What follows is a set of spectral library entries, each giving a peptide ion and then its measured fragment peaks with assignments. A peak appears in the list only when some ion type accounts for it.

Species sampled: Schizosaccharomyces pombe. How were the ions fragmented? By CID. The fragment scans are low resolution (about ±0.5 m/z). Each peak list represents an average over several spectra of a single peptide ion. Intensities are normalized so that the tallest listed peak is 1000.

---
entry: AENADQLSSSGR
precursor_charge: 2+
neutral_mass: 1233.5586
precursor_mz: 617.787
mz_array: [232.2, 297.1, 315.0, 319.3, 386.1, 406.3, 407.3, 484.1, 493.3, 494.4, 501.1, 517.8, 582.3, 606.3, 629.2, 734.4, 742.1, 743.2, 811.4, 849.4, 850.5, 898.3, 916.5, 920.3, 1003.3, 1034.5, 1035.4]
intensity_array: [102, 78, 68, 218, 206, 483, 61, 60, 1000, 110, 215, 397, 124, 436, 61, 245, 406, 90, 115, 413, 111, 60, 70, 198, 57, 294, 89]
annotation: ["y2", "b3-H2O", "b3", "y3", "b4", "y4", "y4 isotope", "b5-NH3", "y5", "y5 isotope", "b5", "y10 2+", "y11 2+", "y6", "b6", "y7", "b7", "b7 isotope", "b8-H2O", "y8", "y8 isotope", "b9-H2O", "b9", "y9", "b10", "y10", "y10 isotope"]
Est. probability: 0.99

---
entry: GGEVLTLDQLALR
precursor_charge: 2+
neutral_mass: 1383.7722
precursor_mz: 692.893
mz_array: [288.3, 343.3, 359.4, 456.3, 472.4, 539.4, 557.3, 600.6, 652.4, 670.4, 683.8, 715.5, 828.5, 913.4, 929.5, 930.6, 1008.5, 1026.5, 1042.7, 1079.5, 1097.6, 1098.4, 1192.7, 1210.6, 1211.5]
intensity_array: [359, 129, 366, 222, 231, 176, 159, 137, 298, 444, 1000, 748, 378, 135, 724, 173, 179, 370, 212, 171, 690, 136, 189, 360, 122]
annotation: ["y2", "b4", "y3", "b5", "y4", "b6-H2O", "b6", "y5", "b7-H2O", "b7", "p-H2O 2+", "y6", "y7", "b9", "y8", "y8 isotope", "b10-H2O", "b10", "y9", "b11-H2O", "b11", "b11 isotope", "b12-H2O", "b12", "b12 isotope"]
Est. probability: 0.99

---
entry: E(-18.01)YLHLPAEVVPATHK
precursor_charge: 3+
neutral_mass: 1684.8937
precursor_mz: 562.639
mz_array: [277.3, 326.7, 468.5, 517.8, 535.4, 553.3, 554.3, 581.5, 638.3, 639.3, 652.4, 653.5, 751.5, 752.6, 806.5, 935.4, 936.5, 1034.5, 1035.5, 1133.5, 1134.6]
intensity_array: [78, 27, 97, 63, 87, 1000, 168, 24, 47, 14, 86, 21, 46, 13, 36, 318, 109, 310, 117, 76, 31]
annotation: ["y5 2+", "y6 2+", "b8 2+", "b9 2+", "y5-H2O", "y5", "y5 isotope", "y11 2+", "b5", "b5 isotope", "y6", "y6 isotope", "y7", "y7 isotope", "b7", "b8", "b8 isotope", "b9", "b9 isotope", "b10", "b10 isotope"]
Est. probability: 0.99

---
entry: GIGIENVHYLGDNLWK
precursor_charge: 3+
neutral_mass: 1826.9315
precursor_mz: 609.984
mz_array: [553.4, 680.1, 732.3, 735.6, 744.6, 800.9, 829.6, 1008.5]
intensity_array: [27, 35, 28, 41, 243, 36, 1000, 11]
annotation: ["y14 3+", "y11 2+", "y6", "y12-H2O 2+", "y12 2+", "y13 2+", "y14 2+", "y8"]
Est. probability: 0.99